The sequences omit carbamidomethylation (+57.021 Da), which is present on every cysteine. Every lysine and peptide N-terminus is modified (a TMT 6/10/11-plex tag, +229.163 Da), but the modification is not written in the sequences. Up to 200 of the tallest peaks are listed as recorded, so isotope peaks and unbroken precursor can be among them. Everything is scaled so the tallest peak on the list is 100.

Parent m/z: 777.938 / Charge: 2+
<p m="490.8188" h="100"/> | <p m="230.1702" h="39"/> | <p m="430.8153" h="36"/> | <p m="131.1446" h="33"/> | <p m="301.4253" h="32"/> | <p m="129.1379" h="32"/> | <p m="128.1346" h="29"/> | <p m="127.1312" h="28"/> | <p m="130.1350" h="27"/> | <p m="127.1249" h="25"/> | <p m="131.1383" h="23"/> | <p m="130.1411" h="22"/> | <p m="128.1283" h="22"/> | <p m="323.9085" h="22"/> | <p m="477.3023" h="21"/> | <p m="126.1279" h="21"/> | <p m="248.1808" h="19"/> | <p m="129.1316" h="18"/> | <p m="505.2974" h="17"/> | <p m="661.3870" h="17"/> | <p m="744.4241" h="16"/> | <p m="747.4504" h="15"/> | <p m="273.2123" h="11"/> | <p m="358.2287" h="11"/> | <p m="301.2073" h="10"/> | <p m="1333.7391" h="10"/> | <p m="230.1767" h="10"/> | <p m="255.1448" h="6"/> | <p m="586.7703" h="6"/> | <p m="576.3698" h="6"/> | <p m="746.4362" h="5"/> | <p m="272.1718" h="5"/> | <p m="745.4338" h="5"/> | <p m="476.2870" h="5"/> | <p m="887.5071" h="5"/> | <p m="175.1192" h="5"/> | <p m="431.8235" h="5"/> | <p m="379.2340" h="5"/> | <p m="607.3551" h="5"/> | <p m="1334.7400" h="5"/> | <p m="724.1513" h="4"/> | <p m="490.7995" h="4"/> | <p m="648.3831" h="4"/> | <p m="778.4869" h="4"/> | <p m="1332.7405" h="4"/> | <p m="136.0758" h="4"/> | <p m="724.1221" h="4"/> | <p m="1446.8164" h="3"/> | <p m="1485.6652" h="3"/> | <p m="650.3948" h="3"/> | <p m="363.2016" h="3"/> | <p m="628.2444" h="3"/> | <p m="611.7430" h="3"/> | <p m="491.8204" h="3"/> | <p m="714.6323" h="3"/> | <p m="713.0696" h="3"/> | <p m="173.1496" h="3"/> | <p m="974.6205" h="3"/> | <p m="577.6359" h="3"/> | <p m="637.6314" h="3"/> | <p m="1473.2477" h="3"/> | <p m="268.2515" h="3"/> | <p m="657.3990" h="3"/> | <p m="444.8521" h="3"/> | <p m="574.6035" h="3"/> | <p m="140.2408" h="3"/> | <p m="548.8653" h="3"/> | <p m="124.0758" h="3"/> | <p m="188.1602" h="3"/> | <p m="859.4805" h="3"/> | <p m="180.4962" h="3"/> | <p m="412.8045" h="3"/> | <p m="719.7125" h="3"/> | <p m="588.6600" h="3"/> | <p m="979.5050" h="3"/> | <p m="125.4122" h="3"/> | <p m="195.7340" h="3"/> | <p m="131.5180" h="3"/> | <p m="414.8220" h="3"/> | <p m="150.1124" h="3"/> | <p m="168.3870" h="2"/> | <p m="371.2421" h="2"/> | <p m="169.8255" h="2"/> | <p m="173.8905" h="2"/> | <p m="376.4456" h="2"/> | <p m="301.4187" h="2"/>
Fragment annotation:
126.1279,reporter
127.1249,reporter
127.1312,reporter
128.1283,reporter
128.1346,reporter
129.1316,reporter
129.1379,reporter
130.1350,reporter
130.1411,reporter
131.1383,reporter
131.1446,reporter
175.1192,y1
230.1702,cleaved tag
255.1448,y2-17
272.1718,y2
273.2123,a1
301.2073,b1
358.2287,b2
363.2016,internal PPPA
379.2340,internal PPAL
476.2870,internal PPPAL
477.3023,a3
505.2974,b3
650.3948,y6
661.3870,b5
744.4241,b6-64
745.4338,b6-64 M+1
747.4504,y7
887.5071,y9-64
Sequences that fit:
1) AGFVGM(ox)PPPALPR, probability 99%
Modified residues: oxidation on M6; Calculated monoisotopic mass: 1553.8591 Da; Explained intensity: 55%; Measured neutral mass: 1553.861 Da; Residues the ladder does not order: V4-G5, P8-L11

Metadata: The biological source of the sample is Mus musculus. The digestion used trypsin. Note that the data were acquired on Q Exactive HF with HCD fragmentation.